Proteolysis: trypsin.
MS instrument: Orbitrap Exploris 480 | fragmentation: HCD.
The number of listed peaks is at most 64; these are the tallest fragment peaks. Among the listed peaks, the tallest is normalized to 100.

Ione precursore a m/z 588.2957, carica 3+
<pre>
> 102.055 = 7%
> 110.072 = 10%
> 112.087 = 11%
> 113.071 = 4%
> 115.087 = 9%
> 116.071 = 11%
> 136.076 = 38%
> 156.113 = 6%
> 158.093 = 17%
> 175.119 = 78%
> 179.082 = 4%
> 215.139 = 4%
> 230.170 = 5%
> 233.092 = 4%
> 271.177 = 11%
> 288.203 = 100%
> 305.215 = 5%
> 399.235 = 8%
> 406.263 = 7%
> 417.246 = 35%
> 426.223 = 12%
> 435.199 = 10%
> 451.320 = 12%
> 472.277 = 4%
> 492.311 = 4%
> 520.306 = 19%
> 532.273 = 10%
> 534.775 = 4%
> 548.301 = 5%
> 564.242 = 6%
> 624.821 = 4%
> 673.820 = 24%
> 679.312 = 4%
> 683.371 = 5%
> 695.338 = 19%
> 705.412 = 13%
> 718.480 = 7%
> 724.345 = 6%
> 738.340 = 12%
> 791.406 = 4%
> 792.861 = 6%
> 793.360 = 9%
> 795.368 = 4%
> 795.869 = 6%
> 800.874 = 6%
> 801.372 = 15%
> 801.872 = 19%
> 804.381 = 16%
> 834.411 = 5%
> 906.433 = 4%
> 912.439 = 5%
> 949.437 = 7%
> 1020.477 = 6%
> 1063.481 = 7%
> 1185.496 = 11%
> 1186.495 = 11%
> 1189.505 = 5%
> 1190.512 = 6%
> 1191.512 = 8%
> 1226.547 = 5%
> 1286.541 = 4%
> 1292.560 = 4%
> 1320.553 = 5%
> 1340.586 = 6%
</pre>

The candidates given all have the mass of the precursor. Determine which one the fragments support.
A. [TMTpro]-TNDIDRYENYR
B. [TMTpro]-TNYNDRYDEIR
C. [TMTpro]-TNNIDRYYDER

The peptide is [TMTpro]-TNYNDRYDEIR (B). In terms of matched b and y ions, the counts are 4 for A, 14 for B and 4 for C.

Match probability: 99%
Fragment annotation: [(102.055, "immonium E"), (112.087, "immonium R-NH3"), (136.076, "immonium Y"), (158.093, "y1-NH3"), (175.119, "y1"), (271.177, "y2-NH3"), (288.203, "y2"), (305.215, "intact tag"), (399.235, "y3-H2O"), (406.263, "b1"), (417.246, "y3"), (426.223, "y6++"), (435.199, "int DRY"), (492.311, "a2"), (520.306, "b2"), (532.273, "y4"), (534.775, "b6++"), (564.242, "int RYDE"), (673.820, "b8++"), (679.312, "y10++"), (683.371, "b3"), (695.338, "y5"), (738.340, "b9++"), (834.411, "y6-NH3"), (912.439, "b5"), (949.437, "y7-NH3"), (1063.481, "y8-NH3"), (1226.547, "y9-NH3"), (1340.586, "y10-NH3")]